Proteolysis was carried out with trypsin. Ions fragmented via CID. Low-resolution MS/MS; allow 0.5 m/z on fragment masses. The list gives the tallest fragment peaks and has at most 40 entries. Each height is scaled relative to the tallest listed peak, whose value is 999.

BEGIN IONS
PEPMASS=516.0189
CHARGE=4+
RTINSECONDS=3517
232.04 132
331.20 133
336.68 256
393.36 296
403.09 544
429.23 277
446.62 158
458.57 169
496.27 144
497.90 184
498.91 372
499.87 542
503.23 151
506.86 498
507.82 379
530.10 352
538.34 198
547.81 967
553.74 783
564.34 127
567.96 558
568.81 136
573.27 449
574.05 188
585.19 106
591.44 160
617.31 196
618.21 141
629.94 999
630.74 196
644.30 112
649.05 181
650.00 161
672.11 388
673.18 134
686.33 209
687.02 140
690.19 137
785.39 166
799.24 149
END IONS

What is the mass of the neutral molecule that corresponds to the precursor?
2060.046 Da. Working: subtract the proton mass 1.00728 from the m/z, then multiply by 4.

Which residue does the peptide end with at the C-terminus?
Arginine, R.

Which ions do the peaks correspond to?
403.09 y3, 690.19 y6, 672.11 b6, 336.68 b6^2, 629.94 b11^2, 530.10 b14^3, 553.74 b15^3, 591.44 b16^3, 564.34 b10-H2O^2, 644.30 a6, 573.27 b5 or b10^2, 686.33 b12^2 or y12-H2O^2, 785.39 b14-H2O^2 or y7-H2O, 673.18 b6 M+1

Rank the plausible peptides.
ANLHHVWDTAIIDTALDR, probability 99%

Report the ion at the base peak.
m/z 629.94, ion b11^2, the first 11 residues (ANLHHVWDTAI), charge 2+.

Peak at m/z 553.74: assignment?
The signal at m/z 553.74 corresponds to b15^3, namely the first 15 residues (ANLHHVWDTAIIDTA), charge 3+.

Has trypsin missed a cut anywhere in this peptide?
None were missed.